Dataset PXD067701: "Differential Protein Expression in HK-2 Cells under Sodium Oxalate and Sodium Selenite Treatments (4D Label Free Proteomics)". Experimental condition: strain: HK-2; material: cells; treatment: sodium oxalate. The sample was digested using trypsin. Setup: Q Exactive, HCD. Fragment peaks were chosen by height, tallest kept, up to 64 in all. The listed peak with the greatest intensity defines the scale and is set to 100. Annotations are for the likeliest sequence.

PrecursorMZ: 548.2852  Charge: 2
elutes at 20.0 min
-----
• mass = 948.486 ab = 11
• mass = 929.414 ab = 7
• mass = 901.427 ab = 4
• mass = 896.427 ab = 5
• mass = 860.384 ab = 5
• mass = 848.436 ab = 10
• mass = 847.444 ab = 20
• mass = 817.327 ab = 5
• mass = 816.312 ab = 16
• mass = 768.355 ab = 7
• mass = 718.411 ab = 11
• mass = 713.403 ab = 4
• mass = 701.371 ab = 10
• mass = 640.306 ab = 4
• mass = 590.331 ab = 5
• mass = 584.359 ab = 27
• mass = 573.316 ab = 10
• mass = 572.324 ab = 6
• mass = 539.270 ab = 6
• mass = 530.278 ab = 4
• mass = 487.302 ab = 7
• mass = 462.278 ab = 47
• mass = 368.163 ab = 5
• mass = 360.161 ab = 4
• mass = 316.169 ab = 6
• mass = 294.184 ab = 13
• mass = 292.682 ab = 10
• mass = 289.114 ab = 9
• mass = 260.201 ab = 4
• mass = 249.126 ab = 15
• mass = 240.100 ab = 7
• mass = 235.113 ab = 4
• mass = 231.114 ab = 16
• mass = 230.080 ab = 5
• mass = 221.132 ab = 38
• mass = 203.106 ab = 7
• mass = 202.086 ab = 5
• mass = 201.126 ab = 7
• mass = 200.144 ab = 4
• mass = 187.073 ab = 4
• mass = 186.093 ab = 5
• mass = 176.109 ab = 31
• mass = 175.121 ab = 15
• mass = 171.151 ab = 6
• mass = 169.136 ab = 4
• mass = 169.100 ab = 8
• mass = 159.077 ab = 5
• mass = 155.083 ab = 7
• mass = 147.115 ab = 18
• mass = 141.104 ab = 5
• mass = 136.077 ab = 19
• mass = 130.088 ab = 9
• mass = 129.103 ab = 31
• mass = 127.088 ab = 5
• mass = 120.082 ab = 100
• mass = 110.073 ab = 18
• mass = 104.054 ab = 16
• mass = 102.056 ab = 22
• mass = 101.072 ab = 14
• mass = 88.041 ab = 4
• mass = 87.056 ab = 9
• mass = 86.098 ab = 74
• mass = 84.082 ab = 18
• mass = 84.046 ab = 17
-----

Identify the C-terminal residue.
Lysine (K).

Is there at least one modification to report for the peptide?
Modifications to report: none.

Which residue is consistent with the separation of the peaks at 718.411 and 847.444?
The observed gap, 129.033, agrees with the residue mass of glutamate (E), 129.043.

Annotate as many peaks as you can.
120.082 imm. F
462.278 y4
221.132 a2
129.103 y1-18
102.056 imm. E
847.444 y7
147.115 y1
84.082 imm. K-17
84.046 imm. E-18
231.114 b2-18
249.126 b2
101.072 imm. Q
294.184 y2
948.486 y8
718.411 y6
573.316 y5-17
701.371 y6-17
130.088 y1-17
316.169 PAF internal
539.270 parent-18^2
590.331 y5
360.161 b3-18

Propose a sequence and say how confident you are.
{"FTEQQPAFK": "near certain"}

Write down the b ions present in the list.
b2.

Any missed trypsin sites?
No missed cleavages.